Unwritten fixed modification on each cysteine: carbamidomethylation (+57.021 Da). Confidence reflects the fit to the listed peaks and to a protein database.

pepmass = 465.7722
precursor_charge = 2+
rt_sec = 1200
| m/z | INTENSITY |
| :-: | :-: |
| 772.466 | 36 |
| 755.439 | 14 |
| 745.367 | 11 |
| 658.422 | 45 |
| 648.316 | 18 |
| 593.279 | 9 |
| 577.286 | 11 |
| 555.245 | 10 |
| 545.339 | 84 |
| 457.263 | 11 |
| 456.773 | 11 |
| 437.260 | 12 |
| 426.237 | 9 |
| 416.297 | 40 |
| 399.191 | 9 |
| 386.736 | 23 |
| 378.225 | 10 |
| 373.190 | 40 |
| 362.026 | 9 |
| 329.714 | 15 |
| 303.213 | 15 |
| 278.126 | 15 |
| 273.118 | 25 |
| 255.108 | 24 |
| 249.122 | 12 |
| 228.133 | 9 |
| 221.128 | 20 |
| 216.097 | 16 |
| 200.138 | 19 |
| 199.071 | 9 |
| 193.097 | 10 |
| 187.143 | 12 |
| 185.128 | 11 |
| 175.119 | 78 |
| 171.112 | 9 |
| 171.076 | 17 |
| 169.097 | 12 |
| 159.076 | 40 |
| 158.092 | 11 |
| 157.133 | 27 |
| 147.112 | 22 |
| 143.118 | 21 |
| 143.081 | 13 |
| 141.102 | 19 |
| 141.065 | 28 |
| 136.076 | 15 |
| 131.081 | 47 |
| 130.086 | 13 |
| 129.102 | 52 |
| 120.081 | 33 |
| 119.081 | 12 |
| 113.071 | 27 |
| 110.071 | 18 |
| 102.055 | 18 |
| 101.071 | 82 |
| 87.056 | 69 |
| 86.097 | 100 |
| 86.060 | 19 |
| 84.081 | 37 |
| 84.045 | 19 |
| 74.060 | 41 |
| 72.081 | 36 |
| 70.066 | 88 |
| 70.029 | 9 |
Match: TGNLEKLR - very high
Mods: none
Theoretical neutral mass: 929.5294 Da
Error: +0.4 ppm
Share of listed intensity explained: 50%
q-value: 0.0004
Taxon: Homo sapiens
Measured neutral mass: 929.530 Da
Cleavage: one end was not made by the enzyme
Explained peaks: a1 (74.060) | immonium E-H2O (84.045) | immonium K-NH3 (84.081) | immonium L/I (86.097) | immonium N (87.056) | immonium E (102.055) | a2 (131.081) | b2-H2O (141.065) | y1-NH3 (158.092) | b2 (159.076) | y1 (175.119) | internal NL-CO (200.138) | internal NL (228.133) | b3-H2O (255.108) | b3 (273.118) | y5²⁺ (329.714) | y6-NH3²⁺ (378.225) | y6²⁺ (386.736) | y3 (416.297) | y4 (545.339) | y5 (658.422) | y6-NH3 (755.439) | y6 (772.466)

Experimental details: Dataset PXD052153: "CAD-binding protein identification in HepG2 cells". This sample is of Homo sapiens origin. Proteins were subjected to digestion with trypsin. Fragmentation was carried out by HCD, with Q Exactive as the instrument.